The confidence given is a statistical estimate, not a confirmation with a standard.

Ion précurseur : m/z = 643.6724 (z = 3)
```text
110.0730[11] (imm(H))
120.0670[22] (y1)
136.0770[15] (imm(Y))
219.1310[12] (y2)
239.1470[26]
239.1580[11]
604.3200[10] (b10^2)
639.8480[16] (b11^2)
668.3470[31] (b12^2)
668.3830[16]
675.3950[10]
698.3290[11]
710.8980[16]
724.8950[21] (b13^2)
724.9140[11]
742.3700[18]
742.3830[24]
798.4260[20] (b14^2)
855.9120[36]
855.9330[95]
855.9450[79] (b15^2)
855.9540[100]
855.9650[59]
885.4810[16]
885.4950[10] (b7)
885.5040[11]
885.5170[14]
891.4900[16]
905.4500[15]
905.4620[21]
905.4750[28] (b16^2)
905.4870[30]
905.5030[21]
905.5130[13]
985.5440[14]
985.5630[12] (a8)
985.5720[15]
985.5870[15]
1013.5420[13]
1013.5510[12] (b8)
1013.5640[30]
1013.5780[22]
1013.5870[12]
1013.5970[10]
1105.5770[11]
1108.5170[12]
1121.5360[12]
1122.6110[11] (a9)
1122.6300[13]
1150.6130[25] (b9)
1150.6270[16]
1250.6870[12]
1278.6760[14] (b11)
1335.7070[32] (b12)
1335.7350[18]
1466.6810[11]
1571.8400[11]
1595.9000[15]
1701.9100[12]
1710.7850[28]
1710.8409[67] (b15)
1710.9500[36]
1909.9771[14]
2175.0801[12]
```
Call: LNPRLYQQHGAGLFDVT
How sure: very strong
Elemental formula: C87H133N25O25
Theoretical neutral mass: 1927.9904 Da
Matched intensity: 32%
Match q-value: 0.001
From protein: Tripeptidyl-peptidase 1 (TPP1, O14773)
Order not shown by the fragments: L1-Q7

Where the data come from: The sample is from Homo sapiens. Sample details: run type: fraction series; strain: IHW09004; material: HLA-homozygous B lymphoblastoid cells; medium: RPMI with 15% fetal bovine serum and sodium pyruvate; extract: HLA-DQ-bound peptides (SPVL3 antibody affinity eluate); fraction: RP-HPLC fraction 22. The peptides under study were measured in the absence of a protease digestion step. For these measurements the instrument was TripleTOF 5600.